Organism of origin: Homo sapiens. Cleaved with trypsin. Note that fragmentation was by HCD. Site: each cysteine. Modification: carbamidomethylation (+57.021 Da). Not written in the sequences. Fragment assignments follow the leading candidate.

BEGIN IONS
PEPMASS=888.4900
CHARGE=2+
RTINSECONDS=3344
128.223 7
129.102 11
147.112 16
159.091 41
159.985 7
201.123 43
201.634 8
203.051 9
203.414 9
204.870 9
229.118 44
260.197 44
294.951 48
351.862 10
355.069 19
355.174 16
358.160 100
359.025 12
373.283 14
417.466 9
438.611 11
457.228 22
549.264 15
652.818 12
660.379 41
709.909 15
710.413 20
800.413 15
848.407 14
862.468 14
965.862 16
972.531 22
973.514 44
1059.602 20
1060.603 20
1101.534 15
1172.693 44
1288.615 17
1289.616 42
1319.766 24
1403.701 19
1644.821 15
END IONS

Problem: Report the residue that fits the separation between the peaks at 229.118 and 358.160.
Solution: For a gap of 129.042, the match is glutamate (E), with residue mass 129.043.

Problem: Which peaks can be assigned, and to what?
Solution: y1-18 = 129.102 | y1 = 147.112 | a2 = 201.123 | b2 = 229.118 | y2 = 260.197 | b3 = 358.160 | y3 = 373.283 | b4 = 457.228 | b11^2 = 652.818 | y11^2 = 660.379 | y12^2 = 709.909 | y12^2 13C = 710.413 | y9 = 1059.602 | y9 13C = 1060.603 | y10 = 1172.693 | y11 = 1319.766 | b12 = 1403.701

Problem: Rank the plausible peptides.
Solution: DLEVFLSQKEDVILK (prob. 99%)

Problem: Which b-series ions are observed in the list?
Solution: b2, b3, b4, b11 and b12.

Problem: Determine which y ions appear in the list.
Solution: y1, y2, y3, y9, y10, y11 and y12.